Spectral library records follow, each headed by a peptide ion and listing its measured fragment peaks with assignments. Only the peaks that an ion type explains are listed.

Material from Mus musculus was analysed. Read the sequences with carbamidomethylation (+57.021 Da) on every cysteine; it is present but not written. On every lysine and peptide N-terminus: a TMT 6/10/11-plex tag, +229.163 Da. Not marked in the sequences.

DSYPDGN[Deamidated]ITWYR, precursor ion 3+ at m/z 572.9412
136.076 48 Imm-Y
159.092 21 Imm-W
175.120 38 y_1
230.171 83 cleaved tag
270.109 42 int. PDG
321.156 28 y_2-17
338.183 24 y_2
345.198 60 b_1
385.136 23 int. PDGN[Deamidated]
404.235 36 a_2
432.230 100 b_2
524.263 33 y_3
567.299 71 a_3
595.294 94 b_3
625.311 75 y_4
738.396 30 y_5
807.375 16 b_5
910.445 20 y_7
961.412 17 b_7-18
979.423 35 b_7
1025.471 20 y_8
P(correct): 99%